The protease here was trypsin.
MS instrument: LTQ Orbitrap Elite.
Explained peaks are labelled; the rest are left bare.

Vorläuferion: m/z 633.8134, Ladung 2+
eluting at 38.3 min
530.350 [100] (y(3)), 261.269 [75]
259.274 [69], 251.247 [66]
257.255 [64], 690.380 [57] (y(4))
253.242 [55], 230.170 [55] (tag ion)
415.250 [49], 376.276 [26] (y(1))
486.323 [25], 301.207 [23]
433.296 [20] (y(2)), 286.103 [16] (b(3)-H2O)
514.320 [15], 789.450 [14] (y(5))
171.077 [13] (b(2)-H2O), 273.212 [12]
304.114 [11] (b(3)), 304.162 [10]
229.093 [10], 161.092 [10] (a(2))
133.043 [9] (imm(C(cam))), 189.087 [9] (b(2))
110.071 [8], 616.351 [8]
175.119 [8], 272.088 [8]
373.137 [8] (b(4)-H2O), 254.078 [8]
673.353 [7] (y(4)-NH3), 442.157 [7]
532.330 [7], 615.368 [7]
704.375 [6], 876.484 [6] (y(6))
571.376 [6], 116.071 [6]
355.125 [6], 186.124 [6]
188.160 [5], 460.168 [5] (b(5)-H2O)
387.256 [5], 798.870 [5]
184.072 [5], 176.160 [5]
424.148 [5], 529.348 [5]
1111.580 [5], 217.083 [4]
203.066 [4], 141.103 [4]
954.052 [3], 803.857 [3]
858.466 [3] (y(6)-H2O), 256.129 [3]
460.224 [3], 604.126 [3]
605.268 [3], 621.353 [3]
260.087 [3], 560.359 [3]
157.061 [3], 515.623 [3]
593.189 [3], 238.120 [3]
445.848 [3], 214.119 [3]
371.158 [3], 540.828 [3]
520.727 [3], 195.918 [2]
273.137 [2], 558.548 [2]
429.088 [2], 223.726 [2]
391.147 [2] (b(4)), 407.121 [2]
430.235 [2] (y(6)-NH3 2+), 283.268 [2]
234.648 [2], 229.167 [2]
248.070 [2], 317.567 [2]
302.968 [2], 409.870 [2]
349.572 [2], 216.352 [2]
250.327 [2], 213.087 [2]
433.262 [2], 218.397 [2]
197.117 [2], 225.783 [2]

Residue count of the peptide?
Residue count: 10.

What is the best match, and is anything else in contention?
STDSSVC[Carbamidomethyl]PGK[TMT6plex]
Conf.: 99%

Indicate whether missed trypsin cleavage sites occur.
None.

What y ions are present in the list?
y1, y2, y3, y4, y5 and y6.

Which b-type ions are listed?
b2, b3 and b4.